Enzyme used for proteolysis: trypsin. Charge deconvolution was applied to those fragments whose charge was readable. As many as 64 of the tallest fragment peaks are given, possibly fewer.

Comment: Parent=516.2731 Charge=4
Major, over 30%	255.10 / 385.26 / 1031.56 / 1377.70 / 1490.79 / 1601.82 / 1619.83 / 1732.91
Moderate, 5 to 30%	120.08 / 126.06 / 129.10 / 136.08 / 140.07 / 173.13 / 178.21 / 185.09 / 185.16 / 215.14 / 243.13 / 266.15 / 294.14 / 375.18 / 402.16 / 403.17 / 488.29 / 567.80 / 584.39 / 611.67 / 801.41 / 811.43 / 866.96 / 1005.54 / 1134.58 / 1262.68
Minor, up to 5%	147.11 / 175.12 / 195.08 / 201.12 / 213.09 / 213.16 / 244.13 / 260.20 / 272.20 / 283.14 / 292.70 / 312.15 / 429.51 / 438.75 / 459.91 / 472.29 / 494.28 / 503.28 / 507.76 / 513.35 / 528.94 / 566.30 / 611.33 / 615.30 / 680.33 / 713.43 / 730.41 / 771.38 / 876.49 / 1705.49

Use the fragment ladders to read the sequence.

The precursor, m/z 516.2731 with charge state 4+, has neutral mass 2061.063 Da.

y series | from C-terminus | start H2O + H+ (19.018):
y1 175.12: +156.10 = R
y3 385.26: +210.14 = a gap consistent with L/I + P
y4 513.35: +128.09 = K
y5 584.39: +71.04 = A
y6 713.43: +129.04 = E
y7 876.49: +163.06 = Y
y8 1005.54: +129.05 = E
y9 1134.58: +129.04 = E
y10 1262.68: +128.10 = K
y11 1377.70: +115.02 = D
y12 1490.79: +113.09 = L/I
y13 1619.83: +129.04 = E
y14 1732.91: +113.08 = L/I
MH+ exceeds the last y ion by 329.16, corresponding to residues left unassigned

Partial sequence: (329.16 Da)LELDKEEYEAK(210.14 Da)R. L = Leu or Ile.

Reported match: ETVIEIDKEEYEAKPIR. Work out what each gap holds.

- ETV: calculated 329.159, observed 329.16
- PI: calculated 210.137, observed 210.14
Calculated mass 2061.063 Da; observed 2061.063 Da.

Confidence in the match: high, 99%
Matched peaks:
m/z 136.08: imm Y
m/z 173.13: internal-TV-CO
m/z 175.12: y1
m/z 185.16: internal-VI-CO
m/z 201.12: internal-TV
m/z 213.09: b2-H2O
m/z 213.16: internal-VI
m/z 215.14: internal-IE-CO
m/z 243.13: internal-IE
m/z 292.70: y5^2+
m/z 312.15: b3-H2O
m/z 385.26: y3
m/z 438.75: y7^2+
m/z 459.91: y11^3+
m/z 513.35: y4
m/z 567.80: y9^2+
m/z 584.39: y5
m/z 611.33: y15^3+
m/z 713.43: y6
m/z 801.41: y13-H2O^2+
m/z 866.96: y14^2+
m/z 876.49: y7
m/z 1005.54: y8
m/z 1134.58: y9
m/z 1262.68: y10
m/z 1377.70: y11
m/z 1490.79: y12
m/z 1601.82: y13-H2O
m/z 1619.83: y13
m/z 1732.91: y14